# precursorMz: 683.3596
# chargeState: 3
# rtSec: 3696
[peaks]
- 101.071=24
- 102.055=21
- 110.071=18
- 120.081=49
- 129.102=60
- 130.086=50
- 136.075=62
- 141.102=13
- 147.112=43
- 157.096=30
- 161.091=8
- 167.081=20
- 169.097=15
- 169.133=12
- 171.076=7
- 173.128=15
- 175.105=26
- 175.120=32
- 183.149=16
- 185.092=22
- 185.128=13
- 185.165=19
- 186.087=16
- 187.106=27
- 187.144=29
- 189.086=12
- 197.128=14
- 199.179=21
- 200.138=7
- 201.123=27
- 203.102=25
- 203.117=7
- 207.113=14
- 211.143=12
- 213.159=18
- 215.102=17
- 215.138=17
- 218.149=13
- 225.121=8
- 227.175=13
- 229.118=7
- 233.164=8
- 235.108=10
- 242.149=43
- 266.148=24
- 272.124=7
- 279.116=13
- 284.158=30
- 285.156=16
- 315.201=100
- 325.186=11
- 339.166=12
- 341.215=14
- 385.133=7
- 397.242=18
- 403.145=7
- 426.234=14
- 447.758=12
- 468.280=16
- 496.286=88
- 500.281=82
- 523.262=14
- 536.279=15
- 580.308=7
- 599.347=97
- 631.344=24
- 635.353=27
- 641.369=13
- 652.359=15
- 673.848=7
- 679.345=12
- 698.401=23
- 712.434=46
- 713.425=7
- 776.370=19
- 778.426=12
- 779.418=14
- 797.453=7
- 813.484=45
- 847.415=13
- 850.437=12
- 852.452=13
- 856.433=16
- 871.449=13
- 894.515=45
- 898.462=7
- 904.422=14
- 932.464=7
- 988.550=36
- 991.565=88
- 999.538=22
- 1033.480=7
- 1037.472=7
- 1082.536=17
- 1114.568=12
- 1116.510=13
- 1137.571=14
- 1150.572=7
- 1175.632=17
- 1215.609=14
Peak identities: 147.112 (y1 +K), 218.149 (y2 +A), 315.201 (y3 +P), 500.281 (y5 +GQ), 712.434 (y7 +LV), 813.484 (y8 +T), 999.538 (y10 +GE), 1114.568 (y11 +D), 1215.609 (y12 +T), 203.102 (b2 +TT), 129.102 (y1-H2O), 130.086 (y1-NH3), 200.138 (y2-H2O), 201.123 (y2-NH3), 426.234 (y4-NH3), 185.092 (b2-H2O), 652.359 (b7-H2O), 175.105 (a2), 266.148 (int. PSV-H2O), 284.158 (int. PSV), 285.156 (int. VGQ), 397.242 (int. PSVI), 403.145 (int. TDGE), 468.280 (int. PSVIA), 631.344 (int. PSVIAY), 101.071 (imm. Q), 102.055 (imm. E), 136.075 (imm. Y)
Putative IDs: {"TTPSVIAYTDGETLVGQPAK": "very high"}
Mods: none | Molecular formula: C90H146N22O32 | Calculated monoisotopic mass: 2047.0474 Da | Explained intensity: 39% | Bonds covered: 10 of 19 | Residues the ladder does not order: P3-Y8, G11-E12, L14-V15, G16-Q17

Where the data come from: The sample comes from Vibrio cholerae O1 biovar El Tor str. N16961. The sample: material: cell lysate immunoprecipitate; genotype: wild type with SPA-tagged vcdP over-expression plasmid; treatment: anti-FLAG pull-down; medium: LB; time: mid-log phase. Protein cleavage by trypsin. Fragment spectra were generated by HCD and measured on Q Exactive Plus.